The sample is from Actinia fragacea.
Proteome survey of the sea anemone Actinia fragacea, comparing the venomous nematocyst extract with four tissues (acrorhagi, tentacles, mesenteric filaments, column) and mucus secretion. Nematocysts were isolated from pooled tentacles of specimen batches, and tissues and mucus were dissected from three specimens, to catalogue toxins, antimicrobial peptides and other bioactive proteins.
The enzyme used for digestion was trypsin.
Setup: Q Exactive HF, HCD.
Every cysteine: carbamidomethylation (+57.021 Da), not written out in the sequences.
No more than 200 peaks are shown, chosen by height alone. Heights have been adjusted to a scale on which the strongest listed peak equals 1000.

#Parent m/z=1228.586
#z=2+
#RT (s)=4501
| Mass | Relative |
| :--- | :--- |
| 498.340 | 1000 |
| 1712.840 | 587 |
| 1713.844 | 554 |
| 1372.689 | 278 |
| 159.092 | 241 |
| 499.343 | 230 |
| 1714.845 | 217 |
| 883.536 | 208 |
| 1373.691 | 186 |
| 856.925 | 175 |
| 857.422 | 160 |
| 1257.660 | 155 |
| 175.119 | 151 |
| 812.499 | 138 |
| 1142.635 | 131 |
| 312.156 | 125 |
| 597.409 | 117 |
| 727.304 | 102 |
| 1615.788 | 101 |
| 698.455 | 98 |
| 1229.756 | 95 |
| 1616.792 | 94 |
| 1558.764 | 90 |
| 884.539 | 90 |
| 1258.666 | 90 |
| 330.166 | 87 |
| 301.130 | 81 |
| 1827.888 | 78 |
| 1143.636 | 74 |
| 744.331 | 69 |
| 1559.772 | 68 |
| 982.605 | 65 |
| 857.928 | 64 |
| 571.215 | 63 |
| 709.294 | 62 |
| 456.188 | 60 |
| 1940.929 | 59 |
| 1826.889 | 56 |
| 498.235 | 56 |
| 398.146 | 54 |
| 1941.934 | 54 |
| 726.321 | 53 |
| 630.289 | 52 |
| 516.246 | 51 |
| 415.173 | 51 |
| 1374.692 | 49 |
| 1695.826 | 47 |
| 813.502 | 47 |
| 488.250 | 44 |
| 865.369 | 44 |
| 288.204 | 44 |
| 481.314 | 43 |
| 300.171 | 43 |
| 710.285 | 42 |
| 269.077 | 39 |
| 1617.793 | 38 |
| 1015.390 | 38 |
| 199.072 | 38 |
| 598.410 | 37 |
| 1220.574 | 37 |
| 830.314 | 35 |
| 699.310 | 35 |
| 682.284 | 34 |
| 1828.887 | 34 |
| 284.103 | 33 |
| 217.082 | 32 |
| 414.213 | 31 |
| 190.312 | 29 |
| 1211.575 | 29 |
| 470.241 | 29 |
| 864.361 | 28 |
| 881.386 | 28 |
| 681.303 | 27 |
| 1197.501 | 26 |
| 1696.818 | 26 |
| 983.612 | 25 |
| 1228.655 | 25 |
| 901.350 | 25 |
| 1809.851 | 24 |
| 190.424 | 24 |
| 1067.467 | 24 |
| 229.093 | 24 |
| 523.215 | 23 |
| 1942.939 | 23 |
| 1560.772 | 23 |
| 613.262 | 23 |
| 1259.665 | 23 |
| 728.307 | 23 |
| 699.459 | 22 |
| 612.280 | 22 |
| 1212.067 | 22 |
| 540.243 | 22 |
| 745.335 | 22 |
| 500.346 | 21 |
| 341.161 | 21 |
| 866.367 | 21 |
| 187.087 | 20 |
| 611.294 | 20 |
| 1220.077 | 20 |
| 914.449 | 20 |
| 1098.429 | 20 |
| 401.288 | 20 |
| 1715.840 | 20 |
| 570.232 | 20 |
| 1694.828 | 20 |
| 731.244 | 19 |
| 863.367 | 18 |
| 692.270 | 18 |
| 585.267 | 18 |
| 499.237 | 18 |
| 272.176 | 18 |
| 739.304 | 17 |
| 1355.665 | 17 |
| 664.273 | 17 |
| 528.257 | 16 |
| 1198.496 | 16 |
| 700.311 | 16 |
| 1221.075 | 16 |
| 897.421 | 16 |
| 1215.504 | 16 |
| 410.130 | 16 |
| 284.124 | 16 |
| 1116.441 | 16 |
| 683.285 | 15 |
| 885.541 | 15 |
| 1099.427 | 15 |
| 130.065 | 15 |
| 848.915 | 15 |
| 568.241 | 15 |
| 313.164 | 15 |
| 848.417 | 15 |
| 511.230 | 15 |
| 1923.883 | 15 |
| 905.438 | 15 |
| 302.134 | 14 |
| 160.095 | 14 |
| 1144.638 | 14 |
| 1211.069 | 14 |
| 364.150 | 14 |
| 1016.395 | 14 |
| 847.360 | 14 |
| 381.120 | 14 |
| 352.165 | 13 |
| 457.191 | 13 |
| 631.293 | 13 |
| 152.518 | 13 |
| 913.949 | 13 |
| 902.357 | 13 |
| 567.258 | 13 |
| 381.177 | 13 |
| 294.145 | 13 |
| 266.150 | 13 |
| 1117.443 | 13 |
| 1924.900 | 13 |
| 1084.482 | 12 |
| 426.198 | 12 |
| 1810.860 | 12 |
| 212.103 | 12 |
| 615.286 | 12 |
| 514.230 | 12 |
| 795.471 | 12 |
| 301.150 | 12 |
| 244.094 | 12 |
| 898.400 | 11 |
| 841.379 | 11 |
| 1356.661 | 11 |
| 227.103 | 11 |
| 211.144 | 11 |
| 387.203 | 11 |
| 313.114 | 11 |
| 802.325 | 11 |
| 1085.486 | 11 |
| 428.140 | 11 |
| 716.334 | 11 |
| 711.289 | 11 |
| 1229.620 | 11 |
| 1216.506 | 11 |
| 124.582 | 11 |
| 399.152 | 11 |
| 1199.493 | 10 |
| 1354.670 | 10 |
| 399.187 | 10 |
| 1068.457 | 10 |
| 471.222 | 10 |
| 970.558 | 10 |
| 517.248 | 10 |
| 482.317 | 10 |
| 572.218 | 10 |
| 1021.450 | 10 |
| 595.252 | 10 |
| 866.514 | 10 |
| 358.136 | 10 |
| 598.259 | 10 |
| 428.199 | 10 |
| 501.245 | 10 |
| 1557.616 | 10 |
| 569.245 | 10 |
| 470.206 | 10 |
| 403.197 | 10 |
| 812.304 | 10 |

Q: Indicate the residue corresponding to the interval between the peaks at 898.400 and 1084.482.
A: A gap of 186.082 fits tryptophan (W), residue mass 186.079.

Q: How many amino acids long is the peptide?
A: The peptide is 21 residues long.

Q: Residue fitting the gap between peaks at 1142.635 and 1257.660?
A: The spacing comes out at 115.025. That corresponds to aspartate (D), residue mass 115.027.

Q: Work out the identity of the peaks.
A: 175.119: y1 +R, 288.204: y2 +I, 401.288: y3 +L, 498.340: y4 +P, 597.409: y5 +V, 698.455: y6 +T, 812.499: y7 +N, 883.536: y8 +A, 982.605: y9 +V, 1142.635: y10 +C, 1257.660: y11 +D, 1372.689: y12 +D, 1558.764: y13 +W, 1615.788: y14 +G, 1712.840: y15 +P, 856.925: y15 2+, 1826.889: y16 +N, 913.949: y16 2+, 1940.929: y17 +N, 217.082: b2 +ES, 330.166: b3 +L, 516.246: b4 +W, 630.289: b5 +N, 744.331: b6 +N, 841.379: b7 +P, 898.400: b8 +G, 1084.482: b9 +W, 481.314: y4-NH3, 795.471: y7-NH3, 866.514: y8-NH3, 1354.670: y12-H2O, 1355.665: y12-NH3, 1694.828: y15-H2O, 1695.826: y15-NH3, 848.417: y15-NH3 2+, 1809.851: y16-NH3, 905.438: y16-NH3 2+, 199.072: b2-H2O, 312.156: b3-H2O, 498.235: b4-H2O, 612.280: b5-H2O, 613.262: b5-NH3, 726.321: b6-H2O, 727.304: b6-NH3, 881.386: b8-NH3, 1067.467: b9-NH3, 488.250: a4, 716.334: a6, 1220.077: parent-NH3 2+, 211.144: int. PL, 212.103: int. NP, 229.093: int. NN, 272.176: int. LW-CO, 300.171: int. LW, 301.130: int. WN, 341.161: int. PGW, 387.203: int. SLW, 414.213: int. LWN, 415.173: int. WNN, 456.188: int. PGWD, 501.245: int. SLWN, 528.257: int. LWNN, 571.215: int. PGWDD, 731.244: int. PGWDDC, 159.092: imm. W, 160.095: imm. W M+1, 302.134: int. WN M+1, 457.191: int. PGWD M+1, 482.317: y4-NH3 M+1, 499.237: b4-H2O M+1, 499.343: y4 M+1, 500.346: y4 M+2, 517.248: b4 M+1, 572.218: int. PGWDD M+1, 598.410: y5 M+1, 631.293: b5 M+1, 699.459: y6 M+1, 728.307: b6-NH3 M+1, 745.335: b6 M+1, 813.502: y7 M+1, 848.915: y15-NH3 2+ M+1, 857.422: y15 2+ M+1, 857.928: y15 2+ M+2, 884.539: y8 M+1, 885.541: y8 M+2, 914.449: y16 2+ M+1, 983.612: y9 M+1, 1085.486: b9 M+1, 1143.636: y10 M+1, 1144.638: y10 M+2, 1220.574: parent-NH3 2+ M+1, 1221.075: parent-NH3 2+ M+2, 1258.666: y11 M+1, 1259.665: y11 M+2, 1356.661: y12-NH3 M+1, 1373.691: y12 M+1, 1374.692: y12 M+2, 1559.772: y13 M+1, 1560.772: y13 M+2, 1616.792: y14 M+1, 1617.793: y14 M+2, 1696.818: y15-NH3 M+1, 1713.844: y15 M+1, 1714.845: y15 M+2, 1715.840: y15 M+3, 1810.860: y16-NH3 M+1, 1827.888: y16 M+1, 1828.887: y16 M+2, 1941.934: y17 M+1, 1942.939: y17 M+2

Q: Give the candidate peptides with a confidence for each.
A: ESLWNNPGWDDCVANTVPLIR - 99%